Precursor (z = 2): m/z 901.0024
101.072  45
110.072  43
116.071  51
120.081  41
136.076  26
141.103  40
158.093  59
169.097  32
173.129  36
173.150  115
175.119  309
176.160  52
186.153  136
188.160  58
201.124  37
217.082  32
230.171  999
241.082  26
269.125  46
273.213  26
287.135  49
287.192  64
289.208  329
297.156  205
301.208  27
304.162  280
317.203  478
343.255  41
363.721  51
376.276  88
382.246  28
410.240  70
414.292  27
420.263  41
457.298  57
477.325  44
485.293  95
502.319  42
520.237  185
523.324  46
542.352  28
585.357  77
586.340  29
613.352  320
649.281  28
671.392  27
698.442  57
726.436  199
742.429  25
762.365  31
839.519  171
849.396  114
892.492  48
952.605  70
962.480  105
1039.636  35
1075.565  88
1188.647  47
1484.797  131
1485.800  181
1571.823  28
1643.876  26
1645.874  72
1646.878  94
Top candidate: [TMT6plex]-SPAQILISLESEER
ID confidence: very strong, 99%
Elemental formula: C75[13C]4H134N19[15N]O27
Explained intensity: 78%
Organism: Mus musculus
Precursor neutral mass: 1799.990 Da
Ions assigned:
- whole tag, 230.171
- b1, 317.203
- a1, 289.208
- b4, 613.352
- y1, 175.119
- y2, 304.162
- internal PAQ, 297.156
- b5, 726.436
- y4, 520.237
- y13 isotope, 1485.800
- b6, 839.519
- y13, 1484.797
- y7, 849.396
- y8, 962.480
- b3, 485.293
- y9, 1075.565
- a4, 585.357
- b7, 952.605
- internal PAQI, 410.240
- y1-NH3, 158.093
- a5, 698.442
- a3, 457.298
- y2-NH3, 287.135
- precursor-NH3++, 892.492
- y10, 1188.647
- internal PAQIL, 523.324
- imm(Q), 101.072
- internal PA-CO, 141.103
- internal IS, 201.124
- internal IS-CO, 173.129
- b8, 1039.636
- internal ES, 217.082
- internal PA, 169.097
- y6, 762.365
- y5, 649.281

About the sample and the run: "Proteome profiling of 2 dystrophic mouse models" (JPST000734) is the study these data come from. Sample origin: Mus musculus. The sample: strain: C57BL/6 background; material: tibialis anterior muscle; health: mixed: healthy and Duchenne muscular dystrophy models; time: 16 weeks of age; multiplexed genotypes: wild type, mdx, mdx52 (3 mice each); fraction: IEF fraction 39. Proteolysis was carried out with trypsin. Data were collected with HCD fragmentation on Q Exactive.